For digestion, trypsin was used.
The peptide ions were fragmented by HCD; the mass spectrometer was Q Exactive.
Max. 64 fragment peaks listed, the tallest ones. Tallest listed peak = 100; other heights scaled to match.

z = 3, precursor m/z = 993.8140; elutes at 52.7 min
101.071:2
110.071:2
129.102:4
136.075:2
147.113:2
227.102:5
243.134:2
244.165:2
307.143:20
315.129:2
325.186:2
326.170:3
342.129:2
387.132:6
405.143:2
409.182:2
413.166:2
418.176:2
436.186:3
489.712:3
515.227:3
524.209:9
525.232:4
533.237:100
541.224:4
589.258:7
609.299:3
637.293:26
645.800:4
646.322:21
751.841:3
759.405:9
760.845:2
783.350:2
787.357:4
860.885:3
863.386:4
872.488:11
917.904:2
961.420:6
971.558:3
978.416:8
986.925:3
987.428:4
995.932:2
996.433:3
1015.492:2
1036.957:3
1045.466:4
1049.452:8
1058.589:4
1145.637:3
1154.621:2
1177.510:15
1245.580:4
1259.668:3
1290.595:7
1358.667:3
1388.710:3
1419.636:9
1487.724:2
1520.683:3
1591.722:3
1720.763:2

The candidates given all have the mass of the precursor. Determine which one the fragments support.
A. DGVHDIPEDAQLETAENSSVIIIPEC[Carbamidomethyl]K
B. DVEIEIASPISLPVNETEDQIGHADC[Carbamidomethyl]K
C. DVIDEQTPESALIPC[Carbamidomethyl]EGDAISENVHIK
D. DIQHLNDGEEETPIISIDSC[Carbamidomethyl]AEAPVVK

A, i.e. DGVHDIPEDAQLETAENSSVIIIPEC[Carbamidomethyl]K. Count the b and y ions that match: 31 for A, 2 for B, 1 for C and 3 for D.

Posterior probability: 99%
Peaks accounted for: 101.07 (immonium Q), 110.07 (immonium H), 129.10 (y(1)-H2O), 147.11 (y(1)), 227.10 (internal PE), 243.13 (internal LE), 307.14 (y(2)), 315.13 (internal DAQ), 326.17 (internal DIP), 342.13 (internal PED), 387.13 (internal PEC[Carbamidomethyl]), 409.18 (b(4)), 413.17 (internal PEDA), 418.18 (y(3)-H2O), 436.19 (y(3)), 489.71 (b(9)^2), 515.23 (y(4)-H2O), 524.21 (b(5)), 525.23 (b(10)^2), 533.24 (y(4)), 541.22 (internal PEDAQ), 589.26 (b(11)^2), 609.30 (a(6)), 637.29 (b(6)), 645.80 (b(12)^2), 646.32 (y(5)), 751.84 (b(14)-H2O^2), 759.41 (y(6)), 760.85 (b(14)^2), 787.36 (b(15)-H2O^2), 860.89 (b(16)^2), 863.39 (b(8)), 872.49 (y(7)), 917.90 (b(17)^2), 961.42 (b(18)^2), 971.56 (y(8)), 978.42 (b(9)), 995.93 (b(19)-H2O^2), 996.43 (b(19)-NH3^2), 1045.47 (b(20)-H2O^2), 1049.45 (b(10)), 1058.59 (y(9)), 1177.51 (b(11)), 1259.67 (y(11)), 1290.60 (b(12)), 1388.71 (y(12)), 1419.64 (b(13)), 1520.68 (b(14)), 1591.72 (b(15)), 1720.76 (b(16))